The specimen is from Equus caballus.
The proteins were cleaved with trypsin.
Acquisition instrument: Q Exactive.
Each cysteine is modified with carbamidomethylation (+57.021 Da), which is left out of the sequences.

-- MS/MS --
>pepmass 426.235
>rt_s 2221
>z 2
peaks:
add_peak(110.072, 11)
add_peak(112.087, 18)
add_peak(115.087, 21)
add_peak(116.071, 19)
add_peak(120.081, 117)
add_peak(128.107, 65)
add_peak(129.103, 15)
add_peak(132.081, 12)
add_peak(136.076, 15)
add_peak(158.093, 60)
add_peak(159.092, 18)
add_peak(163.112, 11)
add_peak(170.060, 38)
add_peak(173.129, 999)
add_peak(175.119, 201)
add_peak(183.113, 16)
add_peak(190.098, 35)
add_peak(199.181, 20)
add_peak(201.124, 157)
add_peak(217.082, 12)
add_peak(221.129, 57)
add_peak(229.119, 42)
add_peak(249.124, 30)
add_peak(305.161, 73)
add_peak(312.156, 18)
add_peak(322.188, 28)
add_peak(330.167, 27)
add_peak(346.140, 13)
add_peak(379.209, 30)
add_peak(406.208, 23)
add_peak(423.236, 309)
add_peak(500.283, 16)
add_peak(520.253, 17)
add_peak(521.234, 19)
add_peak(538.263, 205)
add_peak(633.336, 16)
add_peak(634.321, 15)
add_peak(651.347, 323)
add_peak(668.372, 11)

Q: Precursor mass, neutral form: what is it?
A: M = (m/z − 1.00728) × 2 = 850.455 Da.

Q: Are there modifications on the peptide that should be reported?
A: No reportable modification.

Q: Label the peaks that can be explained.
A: imm. R-NH3 (112.087); imm. F (120.081); y1-NH3 (158.093); a2 (173.129); y1 (175.119); b2-H2O (183.113); b2 (201.124); internal DT (217.082); internal TF-CO (221.129); internal LD (229.119); internal TF (249.124); y2-NH3 (305.161); internal LDT-H2O (312.156); y2 (322.188); internal LDT (330.167); y3-NH3 (406.208); y3 (423.236); y4-H2O (520.253); y4-NH3 (521.234); y4 (538.263); y5-H2O (633.336); y5-NH3 (634.321); y5 (651.347)

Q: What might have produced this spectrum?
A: SLLDTFR
Posterior probability: 99%

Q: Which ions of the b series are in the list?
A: b2.